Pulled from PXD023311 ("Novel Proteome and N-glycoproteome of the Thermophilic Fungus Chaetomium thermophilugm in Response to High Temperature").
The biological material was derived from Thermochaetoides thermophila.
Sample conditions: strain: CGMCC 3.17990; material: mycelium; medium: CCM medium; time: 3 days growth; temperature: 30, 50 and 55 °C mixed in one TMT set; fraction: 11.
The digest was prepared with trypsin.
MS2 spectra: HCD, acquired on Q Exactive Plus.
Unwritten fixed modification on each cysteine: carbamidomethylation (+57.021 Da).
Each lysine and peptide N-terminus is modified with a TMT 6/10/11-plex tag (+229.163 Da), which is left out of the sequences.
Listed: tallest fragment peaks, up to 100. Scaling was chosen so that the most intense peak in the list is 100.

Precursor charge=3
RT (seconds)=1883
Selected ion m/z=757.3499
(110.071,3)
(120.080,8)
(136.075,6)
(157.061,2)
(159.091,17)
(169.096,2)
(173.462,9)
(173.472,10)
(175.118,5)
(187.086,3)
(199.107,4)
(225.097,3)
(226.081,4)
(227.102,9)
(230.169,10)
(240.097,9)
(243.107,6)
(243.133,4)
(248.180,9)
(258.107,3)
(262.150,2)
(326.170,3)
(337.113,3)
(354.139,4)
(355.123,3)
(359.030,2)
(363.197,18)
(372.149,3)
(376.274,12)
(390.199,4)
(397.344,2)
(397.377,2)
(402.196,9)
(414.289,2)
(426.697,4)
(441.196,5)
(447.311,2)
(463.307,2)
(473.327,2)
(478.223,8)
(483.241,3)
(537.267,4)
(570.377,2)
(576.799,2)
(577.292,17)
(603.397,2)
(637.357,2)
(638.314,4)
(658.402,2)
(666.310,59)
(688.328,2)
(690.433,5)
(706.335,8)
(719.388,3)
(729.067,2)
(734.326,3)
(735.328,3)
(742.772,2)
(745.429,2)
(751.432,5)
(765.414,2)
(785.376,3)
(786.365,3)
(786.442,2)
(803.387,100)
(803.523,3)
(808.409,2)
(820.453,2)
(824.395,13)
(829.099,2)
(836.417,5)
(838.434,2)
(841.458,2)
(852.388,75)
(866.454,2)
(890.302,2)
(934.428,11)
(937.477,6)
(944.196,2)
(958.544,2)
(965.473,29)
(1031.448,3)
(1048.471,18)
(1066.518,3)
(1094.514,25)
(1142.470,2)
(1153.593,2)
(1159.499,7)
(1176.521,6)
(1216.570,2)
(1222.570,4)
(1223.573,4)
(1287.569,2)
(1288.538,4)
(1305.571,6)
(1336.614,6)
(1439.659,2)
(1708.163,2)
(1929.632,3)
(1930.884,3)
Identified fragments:
175.118  y1
262.150  y2
363.197  y3
478.223  y4
577.292  y5
706.335  y6
803.387  y7
402.196  y7++
934.428  y8
1048.471  y9
1176.521  y10
1305.571  y11
390.199  b1
537.267  b2
666.310  b3
852.388  b4
965.473  b5
1094.514  b6
1222.570  b7
1336.614  b8
688.328  y6-H2O
785.376  y7-H2O
786.365  y7-NH3
1031.448  y9-NH3
1159.499  y10-NH3
1287.569  y11-H2O
1288.538  y11-NH3
638.314  a3
824.395  a4
937.477  a5
1066.518  a6
199.107  internal PE-CO
227.102  internal PE
240.097  internal EQ-H2O
243.107  internal QN
243.133  internal IE
258.107  internal EQ
326.170  internal PEV
354.139  internal EQN-H2O
372.149  internal EQN
441.196  internal PEVD
120.080  imm F
159.091  imm W
230.169  tag ion
1223.573  b7 M+1
Likeliest peptide: CFEWIEQNMPEVDTSR (firm, 99%)
Modifications: only the fixed ones
Molecular formula: C95[13C]4H149N24[15N]O32S2
Mass error: -3.0 ppm
Explained intensity: 76%
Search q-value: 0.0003
Protein match: Chromatin modification-related protein EAF6 (CTHT_0056650, G0SCB7)
Taxon: Chaetomium thermophilum
Order taken from the database: none